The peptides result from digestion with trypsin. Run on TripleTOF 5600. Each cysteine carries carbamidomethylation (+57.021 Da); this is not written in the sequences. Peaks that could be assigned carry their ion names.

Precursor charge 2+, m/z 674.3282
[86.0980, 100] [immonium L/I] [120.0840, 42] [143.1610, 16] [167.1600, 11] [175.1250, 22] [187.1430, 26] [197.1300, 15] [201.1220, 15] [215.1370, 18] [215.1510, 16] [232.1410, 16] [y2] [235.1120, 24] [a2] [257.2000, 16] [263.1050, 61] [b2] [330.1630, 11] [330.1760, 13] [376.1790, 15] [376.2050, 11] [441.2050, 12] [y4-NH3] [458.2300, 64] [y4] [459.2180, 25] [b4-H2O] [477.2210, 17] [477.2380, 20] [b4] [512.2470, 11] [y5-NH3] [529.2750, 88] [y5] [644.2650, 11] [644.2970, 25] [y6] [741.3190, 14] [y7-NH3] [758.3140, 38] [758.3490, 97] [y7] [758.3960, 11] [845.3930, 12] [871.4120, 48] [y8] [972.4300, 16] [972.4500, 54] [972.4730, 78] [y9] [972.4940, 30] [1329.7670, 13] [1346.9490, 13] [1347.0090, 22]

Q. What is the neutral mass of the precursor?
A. 1346.642 Da, from (m/z − 1.00728) × 2.

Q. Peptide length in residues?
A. 12 amino acid residues.

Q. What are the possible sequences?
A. FDITINDAPEGR, 99%

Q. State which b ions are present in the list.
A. b2 and b4.

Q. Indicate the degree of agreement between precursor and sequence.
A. Against the calculated m/z of 674.3306, the error is -3.6 ppm.

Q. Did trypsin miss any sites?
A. No, none.

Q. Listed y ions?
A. y2, y4, y5, y6, y7, y8 and y9.